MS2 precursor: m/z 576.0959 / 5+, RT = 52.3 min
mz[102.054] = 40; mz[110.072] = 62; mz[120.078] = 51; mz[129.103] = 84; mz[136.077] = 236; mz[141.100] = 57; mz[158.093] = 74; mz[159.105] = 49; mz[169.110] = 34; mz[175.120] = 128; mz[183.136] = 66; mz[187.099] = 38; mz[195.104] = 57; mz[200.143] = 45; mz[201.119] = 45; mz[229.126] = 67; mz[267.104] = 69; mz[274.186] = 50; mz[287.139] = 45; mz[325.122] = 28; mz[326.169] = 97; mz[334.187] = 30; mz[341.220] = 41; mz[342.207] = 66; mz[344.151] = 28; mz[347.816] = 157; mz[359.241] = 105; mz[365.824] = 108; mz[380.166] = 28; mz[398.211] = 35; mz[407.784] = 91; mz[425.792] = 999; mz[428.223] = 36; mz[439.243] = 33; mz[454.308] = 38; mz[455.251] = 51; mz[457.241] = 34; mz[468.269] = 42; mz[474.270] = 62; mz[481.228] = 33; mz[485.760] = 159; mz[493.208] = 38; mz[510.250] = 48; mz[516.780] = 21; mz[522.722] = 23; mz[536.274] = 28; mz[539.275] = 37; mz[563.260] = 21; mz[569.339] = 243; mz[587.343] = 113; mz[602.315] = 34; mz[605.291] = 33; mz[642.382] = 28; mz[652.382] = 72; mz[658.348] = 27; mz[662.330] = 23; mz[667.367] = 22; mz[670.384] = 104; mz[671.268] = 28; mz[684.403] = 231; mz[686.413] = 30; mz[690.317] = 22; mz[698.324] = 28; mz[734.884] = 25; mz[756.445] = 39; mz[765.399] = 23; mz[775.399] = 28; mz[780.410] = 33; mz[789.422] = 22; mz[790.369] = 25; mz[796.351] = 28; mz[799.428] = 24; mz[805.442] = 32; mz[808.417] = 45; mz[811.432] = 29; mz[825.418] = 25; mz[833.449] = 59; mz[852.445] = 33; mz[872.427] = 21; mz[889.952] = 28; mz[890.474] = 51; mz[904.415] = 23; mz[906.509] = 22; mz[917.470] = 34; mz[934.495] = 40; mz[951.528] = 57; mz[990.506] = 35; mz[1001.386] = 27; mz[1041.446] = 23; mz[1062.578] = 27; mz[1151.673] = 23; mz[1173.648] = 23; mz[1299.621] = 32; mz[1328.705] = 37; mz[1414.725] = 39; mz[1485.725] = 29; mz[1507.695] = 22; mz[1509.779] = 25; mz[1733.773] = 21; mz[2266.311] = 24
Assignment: RAILDTYTKEHSAEYQSQAPIDLAR (near certain)
Modified residues: none | Formula: C125H198N36O42 | Theoretical neutral mass: 2875.4464 Da | Error: -1.2 ppm | Bonds covered: 15 of 24 | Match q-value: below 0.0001 | From protein: 2-methylcitrate dehydratase 2 (prpD2, Q8NSL3) | Order not shown by the fragments: R1-L4, E10-H11, S12-E14, S17-A19, L23-A24
Ions assigned:
imm(E): 102.054
imm(H): 110.072
imm(Y): 136.077
y1-NH3: 158.093
y1: 175.120
y2-NH3: 229.126
internal PID: 326.169
y6-NH3++: 334.187
y3-NH3: 342.207
y3: 359.241
b4: 454.308
y4-NH3: 457.241
y4: 474.270
y9++: 485.760
b14+++: 539.275
b5: 569.339
y5: 587.343
b6-H2O: 652.382
y6-NH3: 667.367
b6: 670.384
y6: 684.403
b13-H2O++: 734.884
b14++: 808.417
b7: 833.449
b15++: 889.952
b8-NH3: 917.470
b8: 934.495
b9: 1062.578
b10-H2O: 1173.648
b11: 1328.705

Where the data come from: The biological material was derived from Corynebacterium glutamicum ATCC 13032. Recorded for this sample: strain: ATCC 13032; genotype: wild type; material: cells; medium: glucose minimal medium; time: late exponential phase; treatment: regular iron; dose: 36 µM iron. The digestion used trypsin. Instrument of acquisition: TripleTOF 6600.